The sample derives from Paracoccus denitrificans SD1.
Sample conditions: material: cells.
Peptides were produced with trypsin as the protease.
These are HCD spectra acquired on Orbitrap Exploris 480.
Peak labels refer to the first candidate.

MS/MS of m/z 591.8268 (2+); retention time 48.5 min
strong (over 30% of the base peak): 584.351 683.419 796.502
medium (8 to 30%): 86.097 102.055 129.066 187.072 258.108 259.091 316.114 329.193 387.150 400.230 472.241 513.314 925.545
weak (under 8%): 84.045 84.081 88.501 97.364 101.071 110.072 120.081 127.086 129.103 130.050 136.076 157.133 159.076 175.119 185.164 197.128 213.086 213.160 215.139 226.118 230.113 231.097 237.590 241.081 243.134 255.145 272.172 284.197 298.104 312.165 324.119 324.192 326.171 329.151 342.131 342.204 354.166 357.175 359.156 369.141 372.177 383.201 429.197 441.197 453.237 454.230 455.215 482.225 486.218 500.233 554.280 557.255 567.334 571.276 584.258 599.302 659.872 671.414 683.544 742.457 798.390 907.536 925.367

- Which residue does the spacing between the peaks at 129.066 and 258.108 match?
  Spacing 129.042 -> glutamate (E), residue mass 129.043.

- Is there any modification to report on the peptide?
  Modifications to report: none.

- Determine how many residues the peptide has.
  The peptide has 12 residues.

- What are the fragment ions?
  84.045 = immonium E-H2O, 86.097 = immonium L/I, 101.071 = a2, 102.055 = immonium E, 129.066 = b2, 159.076 = int(GE-CO), 175.119 = y1, 185.164 = int(IV-CO), 187.072 = int(GE), 213.160 = int(IV), 215.139 = int(EI-CO), 226.118 = int(AGP), 230.113 = a3, 231.097 = int(EE-CO), 241.081 = int(EE-H2O), 243.134 = int(EI), 255.145 = y2-NH3, 258.108 = b3, 259.091 = int(EE), 272.172 = y2, 284.197 = int(IVA), 298.104 = int(GEE-H2O), 312.165 = y3-NH3, 316.114 = int(GEE), 324.192 = int(EIV-H2O), 329.193 = y3, 342.204 = int(EIV), 354.166 = int(EEI-H2O), 359.156 = a4, 369.141 = b4-H2O, 372.177 = int(EEI), 383.201 = y4-NH3, 387.150 = b4, 400.230 = y4, 429.197 = int(GEEI), 472.241 = a5, 482.225 = b5-H2O, 500.233 = b5, 513.314 = y5, 584.351 = y6, 599.302 = b6, 683.419 = y7, 796.502 = y8, 907.536 = y9-H2O, 925.545 = y9

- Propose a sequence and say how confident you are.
  AGEEIVALAGPR
Assignment confidence: 99%

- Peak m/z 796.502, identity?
  m/z 796.502, ion y8, the last 8 residues (IVALAGPR), charge 1+.

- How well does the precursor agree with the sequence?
  Compared with the calculated m/z (591.8275), the error amounts to -1.2 ppm.

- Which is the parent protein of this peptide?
  3-dehydroquinate synthase (aroB, A1B1J4), residues 27 to 38.

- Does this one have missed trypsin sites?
  None.